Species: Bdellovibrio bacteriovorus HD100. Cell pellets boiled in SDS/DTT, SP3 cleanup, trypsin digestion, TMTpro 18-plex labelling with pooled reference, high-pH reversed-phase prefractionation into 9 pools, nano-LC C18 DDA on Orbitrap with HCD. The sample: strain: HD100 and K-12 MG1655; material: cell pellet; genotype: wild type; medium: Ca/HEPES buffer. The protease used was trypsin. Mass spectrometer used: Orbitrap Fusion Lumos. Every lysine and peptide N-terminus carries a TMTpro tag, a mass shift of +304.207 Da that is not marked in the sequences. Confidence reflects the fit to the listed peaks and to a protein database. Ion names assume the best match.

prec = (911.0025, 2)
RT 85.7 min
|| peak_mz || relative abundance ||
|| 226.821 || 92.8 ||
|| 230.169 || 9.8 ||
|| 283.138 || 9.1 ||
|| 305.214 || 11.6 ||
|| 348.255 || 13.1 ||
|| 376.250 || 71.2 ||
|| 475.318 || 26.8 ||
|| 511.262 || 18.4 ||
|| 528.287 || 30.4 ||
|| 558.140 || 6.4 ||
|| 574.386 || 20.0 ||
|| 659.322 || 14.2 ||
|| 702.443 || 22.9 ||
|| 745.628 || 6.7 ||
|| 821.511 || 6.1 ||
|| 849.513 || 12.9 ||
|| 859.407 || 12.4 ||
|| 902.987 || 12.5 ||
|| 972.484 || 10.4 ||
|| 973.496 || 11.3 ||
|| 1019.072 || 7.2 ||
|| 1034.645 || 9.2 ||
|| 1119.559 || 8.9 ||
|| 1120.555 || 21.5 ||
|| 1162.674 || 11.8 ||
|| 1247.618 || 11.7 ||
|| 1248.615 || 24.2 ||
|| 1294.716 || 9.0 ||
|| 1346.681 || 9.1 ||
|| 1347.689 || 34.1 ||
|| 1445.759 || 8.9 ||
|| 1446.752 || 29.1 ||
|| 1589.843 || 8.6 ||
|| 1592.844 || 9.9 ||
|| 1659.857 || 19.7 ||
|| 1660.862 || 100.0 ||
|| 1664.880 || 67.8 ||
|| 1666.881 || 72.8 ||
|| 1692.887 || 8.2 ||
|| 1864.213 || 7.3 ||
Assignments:
528.287,y5
659.322,y6
859.407,y8
972.484,y9
1119.559,y10
1247.618,y11
1346.681,y12
1445.759,y13
376.250,b1
475.318,b2
574.386,b3
702.443,b4
849.513,b5
1162.674,b8
511.262,y5-17
348.255,a1
283.138,int PGQ
305.214,tag ion
973.496,y9 isotope
Interpretation: AVVQFLAEMPGQAR 99%
Modified residues: only the fixed ones
Elemental formula: C75[13C]7H134N20[15N]2O22S
Theoretical neutral mass: 1819.9939 Da
Error: -1.9 ppm
Bond coverage: 8 of 13
From protein: Uncharacterized protein (Bd3119, Q6MIN4)
Protein positions: 398-411